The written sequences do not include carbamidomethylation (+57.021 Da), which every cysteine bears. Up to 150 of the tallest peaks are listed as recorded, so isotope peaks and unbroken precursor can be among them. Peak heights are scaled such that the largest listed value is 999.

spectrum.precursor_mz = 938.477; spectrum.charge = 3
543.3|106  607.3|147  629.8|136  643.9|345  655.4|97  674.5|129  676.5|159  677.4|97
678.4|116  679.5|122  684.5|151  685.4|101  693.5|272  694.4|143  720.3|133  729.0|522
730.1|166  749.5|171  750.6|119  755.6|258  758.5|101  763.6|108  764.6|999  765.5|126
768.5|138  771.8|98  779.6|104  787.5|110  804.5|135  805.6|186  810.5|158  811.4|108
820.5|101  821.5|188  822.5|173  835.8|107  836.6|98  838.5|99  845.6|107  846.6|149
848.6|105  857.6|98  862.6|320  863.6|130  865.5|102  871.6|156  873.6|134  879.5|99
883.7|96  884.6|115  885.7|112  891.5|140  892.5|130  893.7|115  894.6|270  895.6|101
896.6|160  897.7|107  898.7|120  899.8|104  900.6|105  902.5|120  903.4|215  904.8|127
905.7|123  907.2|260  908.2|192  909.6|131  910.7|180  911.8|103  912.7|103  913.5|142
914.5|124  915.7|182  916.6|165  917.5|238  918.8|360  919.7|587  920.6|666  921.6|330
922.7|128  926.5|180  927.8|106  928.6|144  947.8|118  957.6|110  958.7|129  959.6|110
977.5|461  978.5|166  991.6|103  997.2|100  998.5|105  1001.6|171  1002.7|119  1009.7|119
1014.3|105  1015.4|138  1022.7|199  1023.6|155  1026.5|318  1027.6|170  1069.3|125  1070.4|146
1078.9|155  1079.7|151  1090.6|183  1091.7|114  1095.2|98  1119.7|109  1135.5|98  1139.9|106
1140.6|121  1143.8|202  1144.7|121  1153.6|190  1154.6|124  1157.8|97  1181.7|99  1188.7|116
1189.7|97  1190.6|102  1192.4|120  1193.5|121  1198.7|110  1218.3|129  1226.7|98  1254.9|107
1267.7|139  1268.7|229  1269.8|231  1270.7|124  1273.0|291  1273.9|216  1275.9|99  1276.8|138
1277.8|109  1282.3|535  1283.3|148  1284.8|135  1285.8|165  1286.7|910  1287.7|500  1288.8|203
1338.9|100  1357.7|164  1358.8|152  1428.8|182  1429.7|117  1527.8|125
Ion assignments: 607.3: y5, 720.3: y6, 821.5: y7, 920.6: y8, 977.5: y9, 1090.6: y10, 1286.7: y12, 1357.7: y13, 679.5: y13^2+, 1428.8: y14, 894.6: y17^2+, 1282.3: y23^2+, 1338.9: y24^2+, 1026.5: b8, 729.0: b12^2+, 862.6: b15^2+, 918.8: b16^2+, 997.2: b18^2+, 1269.8: b23^2+, 902.5: y8-18, 643.9: y12^2+ or b10^2+, 764.6: y15^2+ or b13^2+, 1527.8: y15 or b13, 921.6: y8 M+1, 978.5: y9 M+1, 1027.6: b8 M+1, 1091.7: y10 M+1, 1287.7: y12 M+1, 1358.8: y13 M+1, 1429.7: y14 M+1
Possible identities:
* HLEFFNTHPYVAAPVLGVTLAMEEK, 0.99
PTMs: none
Formula: C131H197N31O36S
Monoisotopic mass: 2812.4258 Da
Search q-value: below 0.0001

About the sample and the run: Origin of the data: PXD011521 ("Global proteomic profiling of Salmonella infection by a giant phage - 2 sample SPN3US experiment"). Enzymatic digestion was performed using trypsin. Instrument of acquisition: LTQ Orbitrap Velos. Fragment m/z values are accurate only to about 0.5.